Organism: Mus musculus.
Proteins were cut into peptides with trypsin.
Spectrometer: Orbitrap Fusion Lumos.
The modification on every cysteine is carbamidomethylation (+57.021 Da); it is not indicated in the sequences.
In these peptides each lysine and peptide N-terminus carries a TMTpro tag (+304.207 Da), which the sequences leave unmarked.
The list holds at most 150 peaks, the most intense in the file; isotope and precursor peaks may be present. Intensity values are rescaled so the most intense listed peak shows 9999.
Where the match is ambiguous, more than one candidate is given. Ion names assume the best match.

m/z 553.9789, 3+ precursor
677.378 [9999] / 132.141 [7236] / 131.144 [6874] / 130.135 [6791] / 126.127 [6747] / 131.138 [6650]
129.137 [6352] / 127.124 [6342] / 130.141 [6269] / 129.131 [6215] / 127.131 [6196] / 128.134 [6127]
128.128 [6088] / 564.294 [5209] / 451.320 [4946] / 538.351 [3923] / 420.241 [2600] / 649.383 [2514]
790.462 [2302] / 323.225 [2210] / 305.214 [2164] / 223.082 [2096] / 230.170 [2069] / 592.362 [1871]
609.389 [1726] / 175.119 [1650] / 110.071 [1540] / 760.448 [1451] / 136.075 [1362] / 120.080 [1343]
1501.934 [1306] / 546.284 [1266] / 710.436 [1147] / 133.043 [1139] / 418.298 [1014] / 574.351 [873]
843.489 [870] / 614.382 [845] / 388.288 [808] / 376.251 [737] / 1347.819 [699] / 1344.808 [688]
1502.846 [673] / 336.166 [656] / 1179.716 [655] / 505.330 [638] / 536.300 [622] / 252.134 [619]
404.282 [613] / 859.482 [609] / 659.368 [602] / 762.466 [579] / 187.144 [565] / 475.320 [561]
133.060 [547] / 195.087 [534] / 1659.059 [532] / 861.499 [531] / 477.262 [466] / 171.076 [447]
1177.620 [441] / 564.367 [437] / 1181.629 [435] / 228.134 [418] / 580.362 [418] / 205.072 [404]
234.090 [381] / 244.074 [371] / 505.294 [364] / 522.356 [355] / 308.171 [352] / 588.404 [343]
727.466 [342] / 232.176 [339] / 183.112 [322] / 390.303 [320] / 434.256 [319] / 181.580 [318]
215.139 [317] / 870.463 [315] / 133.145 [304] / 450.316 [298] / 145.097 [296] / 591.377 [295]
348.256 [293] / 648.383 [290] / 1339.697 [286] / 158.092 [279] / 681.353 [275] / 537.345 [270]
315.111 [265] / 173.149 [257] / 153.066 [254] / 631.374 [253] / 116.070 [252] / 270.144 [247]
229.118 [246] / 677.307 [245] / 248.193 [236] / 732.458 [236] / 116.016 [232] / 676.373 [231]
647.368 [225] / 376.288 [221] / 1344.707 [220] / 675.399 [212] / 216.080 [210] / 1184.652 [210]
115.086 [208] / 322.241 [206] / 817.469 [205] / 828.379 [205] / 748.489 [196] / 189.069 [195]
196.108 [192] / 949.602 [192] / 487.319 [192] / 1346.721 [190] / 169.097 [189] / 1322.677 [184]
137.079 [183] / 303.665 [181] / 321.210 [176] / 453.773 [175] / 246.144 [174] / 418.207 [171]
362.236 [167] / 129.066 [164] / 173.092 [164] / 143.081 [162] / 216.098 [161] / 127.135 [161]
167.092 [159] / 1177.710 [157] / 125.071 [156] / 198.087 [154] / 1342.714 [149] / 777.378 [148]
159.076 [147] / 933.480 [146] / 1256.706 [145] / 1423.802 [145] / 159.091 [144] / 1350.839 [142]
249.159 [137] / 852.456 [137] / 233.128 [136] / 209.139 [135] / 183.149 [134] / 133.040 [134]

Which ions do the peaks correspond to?
m/z 451.320: y1
m/z 538.351: y2
m/z 609.389: y3
m/z 710.436: y4
m/z 870.463: y5
m/z 420.241: b1
m/z 477.262: b2
m/z 564.294: b3
m/z 677.378: b4
m/z 790.462: b5
m/z 591.377: y3-H2O
m/z 592.362: y3-NH3
m/z 852.456: y5-H2O
m/z 546.284: b3-H2O
m/z 659.368: b4-H2O
m/z 536.300: a3
m/z 649.383: a4
m/z 762.466: a5
m/z 145.097: int TA-CO
m/z 159.076: int AS
m/z 173.092: int TA
m/z 133.043: C(cam) immonium
m/z 305.214: intact tag
m/z 126.127: reporter
m/z 127.124: reporter
m/z 127.131: reporter
m/z 127.135: reporter
m/z 128.128: reporter
m/z 128.134: reporter
m/z 129.131: reporter
m/z 129.137: reporter
m/z 130.135: reporter
m/z 130.141: reporter
m/z 131.138: reporter
m/z 131.144: reporter
m/z 132.141: reporter
m/z 133.145: reporter

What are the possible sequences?
N[Deamidated]GSLICTASK
Match confidence: 0.99

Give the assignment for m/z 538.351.
m/z 538.351 is due to y2, that is, the last 2 residues (SK), charge 1+.